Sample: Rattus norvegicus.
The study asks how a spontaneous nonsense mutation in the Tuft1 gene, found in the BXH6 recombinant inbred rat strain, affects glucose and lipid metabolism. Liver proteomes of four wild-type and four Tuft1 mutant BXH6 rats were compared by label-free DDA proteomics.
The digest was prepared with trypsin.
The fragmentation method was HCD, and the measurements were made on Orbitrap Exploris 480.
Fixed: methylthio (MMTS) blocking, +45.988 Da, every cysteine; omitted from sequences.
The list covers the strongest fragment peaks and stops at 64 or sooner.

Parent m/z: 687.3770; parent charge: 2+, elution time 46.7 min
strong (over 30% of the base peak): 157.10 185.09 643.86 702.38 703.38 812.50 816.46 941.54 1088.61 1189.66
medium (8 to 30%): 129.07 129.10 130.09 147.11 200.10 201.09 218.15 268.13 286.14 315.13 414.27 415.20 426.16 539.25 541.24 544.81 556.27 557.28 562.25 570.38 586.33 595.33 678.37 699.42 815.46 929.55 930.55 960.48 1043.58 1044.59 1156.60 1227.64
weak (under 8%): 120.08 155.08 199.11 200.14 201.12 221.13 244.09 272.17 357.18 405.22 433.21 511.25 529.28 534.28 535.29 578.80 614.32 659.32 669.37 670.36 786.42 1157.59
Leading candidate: SPTFELERPVAK
P(correct): 99%
Intensity explained: 58%
Residues the ladder does not order: P9-V10
What each peak is: 147.11 [y1], 218.15 [y2], 414.27 [y4], 570.38 [y5], 699.42 [y6], 812.50 [y7], 941.54 [y8], 1088.61 [y9], 544.81 [y9^2], 1189.66 [y10], 595.33 [y10^2], 643.86 [y11^2], 185.09 [b2], 286.14 [b3], 433.21 [b4], 562.25 [b5], 960.48 [b8], 1156.60 [b10], 578.80 [b10^2], 1227.64 [b11], 614.32 [b11^2], 129.10 [y1-H2O], 130.09 [y1-NH3], 200.14 [y2-H2O], 201.12 [y2-NH3], 586.33 [y10-H2O^2], 268.13 [b3-H2O], 415.20 [b4-H2O], 157.10 [a2], 405.22 [a4], 678.37 [prec-H2O^2], 199.11 [int PT], 120.08 [imm. F]